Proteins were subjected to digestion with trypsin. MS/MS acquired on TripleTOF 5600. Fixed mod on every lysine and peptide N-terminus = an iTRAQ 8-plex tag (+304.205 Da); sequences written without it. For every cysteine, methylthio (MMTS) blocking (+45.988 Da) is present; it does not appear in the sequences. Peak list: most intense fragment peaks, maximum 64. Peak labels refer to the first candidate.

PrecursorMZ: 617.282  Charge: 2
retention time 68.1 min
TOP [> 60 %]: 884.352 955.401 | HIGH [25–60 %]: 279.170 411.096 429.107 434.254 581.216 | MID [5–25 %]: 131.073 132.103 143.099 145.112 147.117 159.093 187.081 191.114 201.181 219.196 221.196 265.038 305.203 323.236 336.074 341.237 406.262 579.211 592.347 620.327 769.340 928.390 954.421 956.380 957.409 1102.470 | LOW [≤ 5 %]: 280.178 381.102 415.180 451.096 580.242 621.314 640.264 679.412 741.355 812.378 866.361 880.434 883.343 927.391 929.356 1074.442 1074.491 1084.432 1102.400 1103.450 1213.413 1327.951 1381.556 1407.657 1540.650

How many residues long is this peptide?
Number of residues: 7.

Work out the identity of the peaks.
y1 +L 132.103, y2 +F 279.170, b1 +E 434.254, b2 +W 620.327, b3 +C 769.340, b4 +D 884.352, b5 +A 955.401, b6 +F 1102.470, b4-18 866.361, b6-18 1084.432, a1 406.262, a2 592.347, imm. W 159.093

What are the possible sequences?
1. EWCDAFL (0.99)

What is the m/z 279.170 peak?
That peak, m/z 279.170, is y2: the last 2 residues (FL), charge 1+.

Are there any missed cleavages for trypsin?
No.